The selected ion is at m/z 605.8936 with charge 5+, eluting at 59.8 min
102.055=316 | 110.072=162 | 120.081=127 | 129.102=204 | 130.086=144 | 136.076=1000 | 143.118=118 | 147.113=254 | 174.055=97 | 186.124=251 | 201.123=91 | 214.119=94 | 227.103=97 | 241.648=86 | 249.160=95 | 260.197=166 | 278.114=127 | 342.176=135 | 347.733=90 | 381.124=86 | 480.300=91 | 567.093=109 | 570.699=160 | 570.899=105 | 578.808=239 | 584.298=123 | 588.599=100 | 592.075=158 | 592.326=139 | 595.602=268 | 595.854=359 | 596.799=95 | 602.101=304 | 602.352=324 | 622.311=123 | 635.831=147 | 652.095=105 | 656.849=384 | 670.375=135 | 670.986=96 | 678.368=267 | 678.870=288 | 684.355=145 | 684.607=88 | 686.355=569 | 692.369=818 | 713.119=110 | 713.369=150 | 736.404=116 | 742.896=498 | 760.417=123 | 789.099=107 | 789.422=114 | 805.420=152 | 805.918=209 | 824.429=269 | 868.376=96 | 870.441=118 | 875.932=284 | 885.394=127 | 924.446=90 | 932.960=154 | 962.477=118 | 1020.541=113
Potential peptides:
* NVQLEDEGIYNCYITNPPDRHRGHGK - fairly confident
Modified residues: none
Formula: C129H197N41O42S
Calculated mass: 3024.4261 Da
Matched intensity: 43%
Backbone bonds with an ion: 12 of 25
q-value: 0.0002
Protein: Sodium channel regulatory subunit beta-2 (Scn2b, Q56A07)
Position in protein: 116-141
Species: Mus musculus
Precursor neutral mass: 3024.432 Da
Order not fixed by the main ion series: N1-V2, L4-E5, D6-G8, I9-Y10, P17-G25
Identified fragments: 147.11 y1, 578.81 y10++, 635.83 y11++, 686.36 y12++, 742.90 y13++, 824.43 y14++, 875.93 y15++, 932.96 y16++, 622.31 y16+++, 214.12 b2, 342.18 b3, 584.30 b5, 885.39 b8, 129.10 y1-H2O, 130.09 y1-NH3, 924.45 y16-NH3++, 868.38 b8-NH3, 186.12 a2, 381.12 internal YNC, 102.06 immonium E, 110.07 immonium H, 136.08 immonium Y

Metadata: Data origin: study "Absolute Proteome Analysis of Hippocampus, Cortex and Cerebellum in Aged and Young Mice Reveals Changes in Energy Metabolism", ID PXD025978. Taxon: Mus musculus. Sample conditions: strain: C57BL/10J; extract: SDS lysate, MED FASP LysC and trypsin digest. The digestion used trypsin. Spectra were recorded on Q Exactive HF using HCD fragmentation.